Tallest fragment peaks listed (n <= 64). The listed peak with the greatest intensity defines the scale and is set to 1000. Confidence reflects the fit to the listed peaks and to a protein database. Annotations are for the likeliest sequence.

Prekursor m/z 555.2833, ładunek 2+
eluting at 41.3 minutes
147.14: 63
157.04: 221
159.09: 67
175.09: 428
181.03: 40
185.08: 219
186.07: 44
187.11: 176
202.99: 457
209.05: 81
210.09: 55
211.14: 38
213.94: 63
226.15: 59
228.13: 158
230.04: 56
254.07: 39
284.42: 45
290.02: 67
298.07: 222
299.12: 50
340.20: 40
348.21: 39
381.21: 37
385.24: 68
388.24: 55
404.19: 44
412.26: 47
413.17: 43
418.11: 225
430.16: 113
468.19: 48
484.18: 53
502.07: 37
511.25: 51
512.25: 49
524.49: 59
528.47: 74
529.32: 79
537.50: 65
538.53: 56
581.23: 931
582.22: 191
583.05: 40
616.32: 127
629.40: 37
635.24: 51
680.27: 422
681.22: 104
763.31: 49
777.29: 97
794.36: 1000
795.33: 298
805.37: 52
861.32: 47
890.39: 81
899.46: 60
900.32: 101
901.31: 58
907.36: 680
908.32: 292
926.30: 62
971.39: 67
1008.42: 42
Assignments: 290.02 = y2+ | 418.11 = y3+ | 581.23 = y4+ | 680.27 = y5+ | 794.36 = y6+ | 907.36 = y7+ | 1008.42 = y8+ | 202.99 = b2+ | 430.16 = b4+ | 529.32 = b5+ | 157.04 = y1-H2O+ | 777.29 = y6-NH3+ | 890.39 = y7-NH3+ | 185.08 = b2-H2O+ | 298.07 = b3-H2O+ | 412.26 = b4-H2O+ | 511.25 = b5-H2O+ | 175.09 = y1+ or a2+ | 582.22 = y4+ iso1 | 681.22 = y5+ iso1 | 795.33 = y6+ iso1 | 908.32 = y7+ iso1
Best match: TTLNVYQDR
Confidence: near certain
Competing matches: none
Modifications: none
Theoretical neutral mass: 1108.5513 Da
Mass error: +0.7 ppm
Share of listed intensity explained: 71%
Species: Filifactor alocis
Observed mass: 1108.552 Da

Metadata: The sample was sourced from Filifactor alocis. Recorded for this sample: material: cells; medium: fastidious anaerobe agar; time: 3 days; extract: tryptic digest (PreOmics iST). The digesting enzyme was trypsin. Recorded with HCD fragmentation (instrument: Orbitrap Fusion). Expect fragment mass errors of up to 0.5 m/z.